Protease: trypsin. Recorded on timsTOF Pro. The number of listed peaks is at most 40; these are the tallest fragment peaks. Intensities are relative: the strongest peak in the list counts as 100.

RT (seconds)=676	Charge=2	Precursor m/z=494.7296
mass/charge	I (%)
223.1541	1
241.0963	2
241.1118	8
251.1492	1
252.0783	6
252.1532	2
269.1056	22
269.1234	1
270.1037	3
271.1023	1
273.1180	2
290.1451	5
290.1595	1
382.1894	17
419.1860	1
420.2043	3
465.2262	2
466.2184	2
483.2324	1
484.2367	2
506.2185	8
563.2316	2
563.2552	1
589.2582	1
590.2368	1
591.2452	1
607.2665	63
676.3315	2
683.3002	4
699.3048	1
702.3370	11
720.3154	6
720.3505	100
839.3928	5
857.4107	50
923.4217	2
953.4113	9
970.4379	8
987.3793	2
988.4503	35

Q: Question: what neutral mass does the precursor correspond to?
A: 987.445 Da, calculated as (m/z − 1.00728) × 2.

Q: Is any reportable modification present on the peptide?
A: The answer is no.

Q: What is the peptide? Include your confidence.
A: MHLTSEDR - secure, 99%

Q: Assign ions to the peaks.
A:
- internal HL-CO, 223.15
- a2, 241.11
- internal HL, 251.15
- b2, 269.11
- y2-NH3, 273.12
- y2, 290.15
- b3, 382.19
- y3, 419.19
- y7-H2O(2+), 420.20
- b4-H2O, 465.23
- b4, 483.23
- y4, 506.22
- y5-H2O, 589.26
- y5-NH3, 590.24
- y5, 607.27
- b6, 699.30
- y6-H2O, 702.34
- y6, 720.35
- y7-H2O, 839.39
- y7, 857.41
- p, 988.45

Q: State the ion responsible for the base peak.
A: mz=720.3505; ion=y6; description=the last 6 residues (LTSEDR), charge 1+

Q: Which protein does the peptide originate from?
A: Carboxypeptidase G2 (CCNA_01677, A0A0H3C8N3), residues 1 to 8.